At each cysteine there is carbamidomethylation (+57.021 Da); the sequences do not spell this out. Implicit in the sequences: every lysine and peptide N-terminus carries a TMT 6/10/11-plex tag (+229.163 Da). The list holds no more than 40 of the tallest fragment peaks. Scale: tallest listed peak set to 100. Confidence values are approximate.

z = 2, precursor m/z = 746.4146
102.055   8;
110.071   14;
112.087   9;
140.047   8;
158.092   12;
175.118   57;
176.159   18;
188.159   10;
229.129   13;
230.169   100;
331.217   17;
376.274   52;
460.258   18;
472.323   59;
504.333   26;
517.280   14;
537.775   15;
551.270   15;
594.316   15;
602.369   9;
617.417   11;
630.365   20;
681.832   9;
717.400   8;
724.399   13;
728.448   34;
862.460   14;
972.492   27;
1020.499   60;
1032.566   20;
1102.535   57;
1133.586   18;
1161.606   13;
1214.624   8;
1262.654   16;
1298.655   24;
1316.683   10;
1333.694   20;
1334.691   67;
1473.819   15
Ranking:
- TEGISTSDIIAR - 0.99
Mods: only the fixed ones; Calculated monoisotopic mass: 1490.8143 Da; Precursor mass error: +0.2 ppm; Intensity explained: 49%; Bond coverage: 8 of 11; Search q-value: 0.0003
Interpreted peaks:
y1 +R: 175.118
y4 +IIA: 472.323
y8: 862.460
y10 +GI: 1032.566
y11 +E: 1161.606
b1 +T: 331.217
b2 +E: 460.258
b3 +G: 517.280
b4 +I: 630.365
b5 +S: 717.400
b8 +TSD: 1020.499
b9 +I: 1133.586
y1-NH3: 158.092
y2-NH3: 229.129
a4: 602.369
imm E: 102.055
imm R-NH3: 112.087
whole tag: 230.169

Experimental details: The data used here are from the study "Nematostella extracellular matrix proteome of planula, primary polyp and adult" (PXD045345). Sample origin: Nematostella vectensis. The sample was digested using trypsin. Instrument of acquisition: Q Exactive.